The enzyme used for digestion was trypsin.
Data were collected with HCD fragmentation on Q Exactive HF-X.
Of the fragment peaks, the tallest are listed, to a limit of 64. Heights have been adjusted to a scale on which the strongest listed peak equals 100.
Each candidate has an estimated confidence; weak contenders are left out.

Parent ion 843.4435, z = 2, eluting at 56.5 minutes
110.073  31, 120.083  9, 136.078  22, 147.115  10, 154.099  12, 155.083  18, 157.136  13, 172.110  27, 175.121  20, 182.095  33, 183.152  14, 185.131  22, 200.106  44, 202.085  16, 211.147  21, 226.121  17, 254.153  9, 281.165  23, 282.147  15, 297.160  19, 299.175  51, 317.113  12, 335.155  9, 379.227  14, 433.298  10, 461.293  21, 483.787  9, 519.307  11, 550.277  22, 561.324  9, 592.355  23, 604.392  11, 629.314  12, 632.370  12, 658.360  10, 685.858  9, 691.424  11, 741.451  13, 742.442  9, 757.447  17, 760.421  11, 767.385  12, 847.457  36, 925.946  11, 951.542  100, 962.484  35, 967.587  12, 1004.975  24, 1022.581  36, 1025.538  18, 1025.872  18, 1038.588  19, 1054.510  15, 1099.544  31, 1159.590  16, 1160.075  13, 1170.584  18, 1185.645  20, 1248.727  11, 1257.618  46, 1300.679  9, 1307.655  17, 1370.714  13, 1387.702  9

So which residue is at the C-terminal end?
Lysine (K)

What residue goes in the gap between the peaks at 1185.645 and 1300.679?
A gap of 115.034 fits aspartate (D), residue mass 115.027.

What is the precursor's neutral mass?
Mass (neutral) 1684.872 Da, computed as (m/z − 1.00728) × 2.

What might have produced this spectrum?
LANSDYAPYVGQLFK, probability 0.99

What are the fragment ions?
imm F = 120.083, imm Y = 136.078, y1 = 147.115, a2 = 157.136, b2 = 185.131, b3-H2O = 281.165, b3-NH3 = 282.147, b3 = 299.175, internal NSD = 317.113, y5 = 592.355, internal PYVGQL = 658.360, y6 = 691.424, y8 = 951.542, y9 = 1022.581, y10 = 1185.645, y11 = 1300.679, y12 = 1387.702